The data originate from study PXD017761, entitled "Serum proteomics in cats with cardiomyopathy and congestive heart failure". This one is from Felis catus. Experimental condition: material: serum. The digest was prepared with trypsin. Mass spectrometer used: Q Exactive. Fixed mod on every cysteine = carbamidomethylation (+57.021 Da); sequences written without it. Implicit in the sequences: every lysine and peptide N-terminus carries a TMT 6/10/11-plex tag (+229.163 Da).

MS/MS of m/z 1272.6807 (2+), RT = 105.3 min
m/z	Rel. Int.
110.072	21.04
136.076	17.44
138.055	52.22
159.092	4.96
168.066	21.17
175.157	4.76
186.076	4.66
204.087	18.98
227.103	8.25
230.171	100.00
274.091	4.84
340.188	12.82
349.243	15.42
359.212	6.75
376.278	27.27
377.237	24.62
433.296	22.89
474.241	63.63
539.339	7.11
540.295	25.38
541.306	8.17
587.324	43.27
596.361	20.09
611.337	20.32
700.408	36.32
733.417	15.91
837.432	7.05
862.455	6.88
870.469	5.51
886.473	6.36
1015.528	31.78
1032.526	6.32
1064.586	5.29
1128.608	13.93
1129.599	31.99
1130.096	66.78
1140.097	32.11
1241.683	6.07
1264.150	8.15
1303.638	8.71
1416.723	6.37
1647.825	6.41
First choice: EDLIWELLNQAQEHYGK - secure
Formula: C110[13C]8H180N26[15N]2O34
Precursor error: +1.7 ppm
Matched intensity: 55%
Cleavages seen: 13 of 16
Taxon: Felis catus
Precursor neutral mass: 2543.347 Da
Marked peaks:
immonium H	110.072
immonium Y	136.076
immonium W	159.092
tag ion	230.171
b_1	359.212
y_1	376.278
y_2	433.296
b_2	474.241
b_3	587.324
y_3	596.361
b_4	700.408
y_4	733.417
y_5	862.455
b_5	886.473
b_6	1015.528
b_7	1128.608
b_8	1241.683
precursor-NH3^2	1264.150
y_9	1303.638
y_10	1416.723